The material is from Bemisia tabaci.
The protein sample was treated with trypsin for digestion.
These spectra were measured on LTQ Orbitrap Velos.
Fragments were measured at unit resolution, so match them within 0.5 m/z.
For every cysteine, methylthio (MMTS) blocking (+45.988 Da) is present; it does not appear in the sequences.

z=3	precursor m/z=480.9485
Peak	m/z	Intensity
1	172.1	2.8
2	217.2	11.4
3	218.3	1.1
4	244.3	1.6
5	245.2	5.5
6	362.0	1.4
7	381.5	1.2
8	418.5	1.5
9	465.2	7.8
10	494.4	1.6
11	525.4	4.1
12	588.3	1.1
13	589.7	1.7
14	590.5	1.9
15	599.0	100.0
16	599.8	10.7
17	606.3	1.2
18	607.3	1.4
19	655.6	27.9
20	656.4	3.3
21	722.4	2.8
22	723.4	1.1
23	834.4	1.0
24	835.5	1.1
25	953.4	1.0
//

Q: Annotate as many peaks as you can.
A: 722.4 [y6], 835.5 [y7 +L], 525.4 [y9 2+ +TL], 599.0 [y10 2+ +F], 655.6 [y11 2+ +I], 245.2 [b2 +MI], 606.3 [b5 +FTL], 834.4 [b7 +LD], 217.2 [a2], 723.4 [y6 M+1]

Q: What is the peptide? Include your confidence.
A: MIFTLLDLLHPK, very strong, 99%